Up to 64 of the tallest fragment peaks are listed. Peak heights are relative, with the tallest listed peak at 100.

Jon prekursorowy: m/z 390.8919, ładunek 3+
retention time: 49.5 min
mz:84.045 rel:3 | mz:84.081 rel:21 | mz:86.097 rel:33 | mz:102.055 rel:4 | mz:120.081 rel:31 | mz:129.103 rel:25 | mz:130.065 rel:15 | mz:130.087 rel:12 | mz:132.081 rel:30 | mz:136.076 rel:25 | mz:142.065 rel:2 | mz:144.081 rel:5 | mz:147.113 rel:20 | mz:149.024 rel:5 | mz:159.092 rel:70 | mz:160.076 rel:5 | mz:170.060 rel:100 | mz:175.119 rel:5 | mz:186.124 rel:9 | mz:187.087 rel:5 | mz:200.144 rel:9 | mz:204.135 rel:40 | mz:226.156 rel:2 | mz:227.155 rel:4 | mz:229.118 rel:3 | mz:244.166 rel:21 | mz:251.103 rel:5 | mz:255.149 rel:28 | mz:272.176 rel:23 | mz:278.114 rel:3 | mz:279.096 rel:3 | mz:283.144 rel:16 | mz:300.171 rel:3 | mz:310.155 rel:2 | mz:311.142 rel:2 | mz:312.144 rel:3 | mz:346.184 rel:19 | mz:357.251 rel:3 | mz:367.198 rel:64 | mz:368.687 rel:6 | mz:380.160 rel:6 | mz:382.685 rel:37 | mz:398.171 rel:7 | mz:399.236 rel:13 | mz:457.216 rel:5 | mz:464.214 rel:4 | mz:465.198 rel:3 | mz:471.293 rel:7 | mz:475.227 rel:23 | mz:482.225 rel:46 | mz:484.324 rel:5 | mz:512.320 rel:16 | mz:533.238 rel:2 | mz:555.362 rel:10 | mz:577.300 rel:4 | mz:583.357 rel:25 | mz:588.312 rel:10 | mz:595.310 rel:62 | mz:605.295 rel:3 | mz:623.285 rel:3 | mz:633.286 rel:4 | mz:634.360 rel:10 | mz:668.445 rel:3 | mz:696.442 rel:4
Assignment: RLELALEGNR
How sure: confident
Other possibilities: n/a
Mods: none | Elemental formula: C49H87N17O16 | Theoretical neutral mass: 1169.6517 Da | Precursor mass error: +1.9 ppm | Share of listed intensity explained: 18% | Cleavages seen: 6 of 9 | Precursor neutral mass: 1169.654 Da | Order not shown by the fragments: R1-E3, G8-N9
Ion assignments:
84.045  immonium E-H2O
86.097  immonium L/I
102.055  immonium E
175.119  y1
346.184  y3
399.236  b3
457.216  y4-H2O
475.227  y4
484.324  a4
512.320  b4
555.362  a5
583.357  b5
588.312  y5
668.445  a6
696.442  b6

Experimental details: Sample organism: Segatella baroniae B14. Experimental condition: strain: B14; material: cells; medium: M2-B. Digest: trypsin. Run on Q Exactive HF, fragmented with HCD.